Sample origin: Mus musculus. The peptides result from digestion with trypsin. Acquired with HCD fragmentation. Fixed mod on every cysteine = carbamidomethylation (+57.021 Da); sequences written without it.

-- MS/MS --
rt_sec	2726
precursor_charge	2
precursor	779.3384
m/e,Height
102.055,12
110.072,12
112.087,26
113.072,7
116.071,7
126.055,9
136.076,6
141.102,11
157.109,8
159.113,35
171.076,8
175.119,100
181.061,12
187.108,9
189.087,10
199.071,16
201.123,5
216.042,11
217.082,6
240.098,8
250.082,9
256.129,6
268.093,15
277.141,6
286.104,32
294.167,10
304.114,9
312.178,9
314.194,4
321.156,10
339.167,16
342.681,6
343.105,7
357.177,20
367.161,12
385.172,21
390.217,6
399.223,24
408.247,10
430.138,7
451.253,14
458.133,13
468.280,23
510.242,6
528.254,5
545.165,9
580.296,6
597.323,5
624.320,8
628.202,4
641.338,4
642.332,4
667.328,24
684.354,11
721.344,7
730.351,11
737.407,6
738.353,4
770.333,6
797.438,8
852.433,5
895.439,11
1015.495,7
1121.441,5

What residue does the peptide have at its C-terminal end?
It is arginine (R).

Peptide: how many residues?
It contains 12 residues.

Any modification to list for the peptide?
Yes. What should be reported: phosphorylation on Y5.

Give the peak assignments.
175.12 [y1], 159.11 [SV-CO internal], 286.10 [b3-H2O], 112.09 [imm. R-NH3], 399.22 [y6++], 667.33 [y5-NH3], 468.28 [y3], 385.17 [b4-H2O], 199.07 [b2-H2O], 451.25 [y3-NH3], 458.13 [VY(+79.97)D internal], 110.07 [imm. H], 102.06 [a1], 895.44 [y7-NH3], 730.35 [p-H3PO4++], 216.04 [imm. Y(ph)], 684.35 [y5], 294.17 [HR internal], 189.09 [a2], 545.17 [SVY(+79.97)D internal], 187.11 [SV internal], 304.11 [b3], 797.44 [y6], 157.11 [y1-H2O], 343.11 [VY(+79.97) internal], 430.14 [SVY(+79.97) internal], 217.08 [b2], 580.30 [y4-NH3], 136.08 [imm. Y], 770.33 [p-H2O++], 510.24 [SEHR internal], 390.22 [y6-H2O++], 201.12 [IS internal], 597.32 [y4], 628.20 [b5-H2O], 314.19 [y2-NH3]

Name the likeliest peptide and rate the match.
ESSVY(+79.97)DISEHRR
Assignment confidence: 85%
Alternative assignments: ESS(+79.97)VYDISEHRR, probability 10%
The site of the modification is ambiguous.

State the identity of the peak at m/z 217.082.
It is b2 at m/z 217.082: the first 2 residues (ES), charge 1+.

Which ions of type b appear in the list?
b2 and b3.